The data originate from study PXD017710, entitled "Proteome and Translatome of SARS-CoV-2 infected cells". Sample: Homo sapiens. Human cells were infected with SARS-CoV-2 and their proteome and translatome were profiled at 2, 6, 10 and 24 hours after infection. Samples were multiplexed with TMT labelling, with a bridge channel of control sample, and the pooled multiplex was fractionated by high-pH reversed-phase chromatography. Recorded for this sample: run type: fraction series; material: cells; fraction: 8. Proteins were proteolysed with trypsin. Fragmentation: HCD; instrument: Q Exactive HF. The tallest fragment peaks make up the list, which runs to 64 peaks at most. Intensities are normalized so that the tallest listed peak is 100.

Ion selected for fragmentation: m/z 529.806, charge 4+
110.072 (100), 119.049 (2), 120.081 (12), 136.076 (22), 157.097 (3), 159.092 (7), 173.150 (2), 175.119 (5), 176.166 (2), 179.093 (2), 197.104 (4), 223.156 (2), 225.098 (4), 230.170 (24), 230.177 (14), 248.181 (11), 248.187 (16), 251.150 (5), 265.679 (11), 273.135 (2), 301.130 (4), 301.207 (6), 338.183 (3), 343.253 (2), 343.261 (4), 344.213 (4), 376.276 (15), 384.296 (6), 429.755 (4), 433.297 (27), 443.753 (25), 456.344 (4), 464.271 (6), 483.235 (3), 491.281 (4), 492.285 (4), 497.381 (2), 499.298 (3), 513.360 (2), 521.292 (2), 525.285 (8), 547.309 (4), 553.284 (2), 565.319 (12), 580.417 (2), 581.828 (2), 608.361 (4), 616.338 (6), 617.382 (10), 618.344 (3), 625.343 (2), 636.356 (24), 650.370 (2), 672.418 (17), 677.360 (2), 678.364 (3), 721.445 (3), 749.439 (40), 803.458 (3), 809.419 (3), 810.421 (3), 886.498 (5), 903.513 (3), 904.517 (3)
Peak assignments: y1 (376.276), y2 (433.297), y3(2+) (265.679), y4 (617.382), b1 (301.207), b2 (464.271), b3 (565.319), b4 (636.356), b5 (749.439), b6 (886.498), b6(2+) (443.753), b7(2+) (525.285), b8(2+) (581.828), b9(2+) (625.343), b3-H2O (547.309), b4-H2O (618.344), b9-H2O(2+) (616.338), a4 (608.361), a5 (721.445), int SH-CO (197.104), int LH-CO (223.156), int SH (225.098), int LH (251.150), int HY-CO (273.135), int HY (301.130), int LSH (338.183), H immonium (110.072), Y immonium (136.076), cleaved tag (230.170)
Candidate peptides:
  [TMT6plex]-AYTALHYLSHLSPGK[TMT6plex] (confident)
Calculated monoisotopic mass: 2115.1883 Da
Intensity explained: 70%
Bonds covered: 13 of 14
Protein: Quinone oxidoreductase-like protein 1 (CRYZL1, O95825)
Position in protein: 132-146
Precursor neutral mass: 2115.195 Da
Stretches of unproven order: H10-L11